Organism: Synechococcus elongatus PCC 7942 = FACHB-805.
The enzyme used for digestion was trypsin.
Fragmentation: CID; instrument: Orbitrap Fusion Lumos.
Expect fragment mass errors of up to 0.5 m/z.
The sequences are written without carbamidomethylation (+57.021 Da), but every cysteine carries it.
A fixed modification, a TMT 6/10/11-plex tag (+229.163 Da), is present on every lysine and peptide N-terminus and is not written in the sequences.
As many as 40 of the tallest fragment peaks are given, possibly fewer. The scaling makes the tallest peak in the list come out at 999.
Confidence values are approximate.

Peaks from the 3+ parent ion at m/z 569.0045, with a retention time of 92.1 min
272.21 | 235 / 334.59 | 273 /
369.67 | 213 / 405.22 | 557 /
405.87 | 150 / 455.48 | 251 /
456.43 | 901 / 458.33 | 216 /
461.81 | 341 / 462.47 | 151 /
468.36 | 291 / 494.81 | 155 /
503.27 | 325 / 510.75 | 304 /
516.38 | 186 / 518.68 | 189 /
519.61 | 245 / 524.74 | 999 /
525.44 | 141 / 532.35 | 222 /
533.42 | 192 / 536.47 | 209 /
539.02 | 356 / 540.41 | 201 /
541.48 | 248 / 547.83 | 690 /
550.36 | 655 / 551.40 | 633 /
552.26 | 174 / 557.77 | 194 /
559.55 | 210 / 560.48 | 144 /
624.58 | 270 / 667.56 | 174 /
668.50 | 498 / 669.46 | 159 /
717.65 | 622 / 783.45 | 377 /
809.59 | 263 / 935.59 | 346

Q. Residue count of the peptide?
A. A total of 13 residues.

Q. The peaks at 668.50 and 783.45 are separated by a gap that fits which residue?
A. The spacing of 114.95 matches aspartate (D), whose residue mass is 115.03.

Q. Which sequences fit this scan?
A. QPIVAALDPLWPR (high, 99%)

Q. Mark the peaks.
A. 272.21 [y2], 405.22 [b6^2], 455.48 [b2], 458.33 [y3], 461.81 [b7^2], 519.61 [b8^2], 540.41 [a3], 624.58 [b10^2], 667.56 [b4], 668.50 [y5], 669.46 [y5 isotope], 717.65 [b11^2], 783.45 [y6], 809.59 [b6]

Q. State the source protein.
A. Arogenate dehydrogenase (NADP) (Synpcc7942_0660, Q31QH7), residues 140 to 152 (not unique: other genes encoding it, 1).

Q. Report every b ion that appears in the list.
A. b2, b4, b6, b7, b8, b10 and b11.

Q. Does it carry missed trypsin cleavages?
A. No, none.